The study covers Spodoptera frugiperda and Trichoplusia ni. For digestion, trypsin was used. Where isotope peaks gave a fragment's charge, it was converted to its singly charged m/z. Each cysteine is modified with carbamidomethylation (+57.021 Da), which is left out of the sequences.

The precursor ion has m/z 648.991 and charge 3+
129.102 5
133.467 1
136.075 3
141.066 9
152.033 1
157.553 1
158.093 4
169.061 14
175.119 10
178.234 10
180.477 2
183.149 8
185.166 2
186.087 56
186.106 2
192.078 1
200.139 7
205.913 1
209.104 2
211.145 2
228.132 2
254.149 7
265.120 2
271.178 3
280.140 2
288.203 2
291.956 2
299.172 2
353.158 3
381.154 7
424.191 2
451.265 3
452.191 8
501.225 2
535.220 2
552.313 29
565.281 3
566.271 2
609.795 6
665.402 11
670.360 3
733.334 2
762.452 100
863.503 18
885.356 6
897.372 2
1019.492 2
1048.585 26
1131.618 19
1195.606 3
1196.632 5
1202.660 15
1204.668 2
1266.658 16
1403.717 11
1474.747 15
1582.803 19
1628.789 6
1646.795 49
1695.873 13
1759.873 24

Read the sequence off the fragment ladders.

The precursor sits at m/z 648.991 with charge 3+, so the neutral mass is 1943.951 Da.

Take water plus a proton (19.018) as the start and read the y series from the C-terminus:
y1 175.119: +156.101 = R
y2 288.203: +113.084 = L/I
y3 451.265: +163.062 = Y
y4 552.313: +101.048 = T
y5 665.402: +113.089 = L/I
y6 762.452: +97.050 = P
y7 863.503: +101.051 = T
y9 1048.585: +185.082 = a mass that would fit A + N, or G + Q
y10 1195.606: +147.021 = M(+15.99)
y11 1266.658: +71.052 = A
y12 1403.717: +137.059 = H
y13 1474.747: +71.030 = A
y15 1646.795: +172.048 = a mass that would fit D + G
y16 1759.873: +113.078 = L/I
What is left from the last y ion to MH+: 185.09 = a mass that would fit A + N, or G + Q

b ladder (N-terminus first), start = proton (1.007):
b2 186.087: +185.080 = a mass that would fit A + N, or G + Q
b3 299.172: +113.085 = L/I
b ion 897.372: +598.200 = an unresolved gap

Partial sequence: {185.080}L{172.048}AHAM[+15.9949]{185.082}TPLTYLR. Mass does not tell L from I, so L stands for either.

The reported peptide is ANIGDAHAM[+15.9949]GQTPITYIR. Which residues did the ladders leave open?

Gap 185.080 -> AN (185.080)
Gap 172.048 -> GD (172.048)
Gap 185.082 -> GQ (185.080)
Whole peptide: calculated 1943.952 Da, measured 1943.951.

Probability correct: 99%
Assignments: immonium Y = 136.075; a2 = 158.093; b2-NH3 = 169.061; y1 = 175.119; internal-PI-CO = 183.149; b2 = 186.087; internal-AH = 209.104; internal-PI = 211.145; internal-TY = 265.120; a3 = 271.178; internal-AHA = 280.140; y2 = 288.203; b3 = 299.172; internal-GDAH = 381.154; y3 = 451.265; y4 = 552.313; y5 = 665.402; b8-NH3 = 733.334; y6 = 762.452; y7 = 863.503; b9 = 897.372; y9 = 1048.585; y10-CH4SO = 1131.618; y10 = 1195.606; y11-CH4SO = 1202.660; y11 = 1266.658; y12 = 1403.717; y13 = 1474.747; y15-CH4SO = 1582.803; y15-H2O = 1628.789; y15 = 1646.795; y16-CH4SO = 1695.873; y16 = 1759.873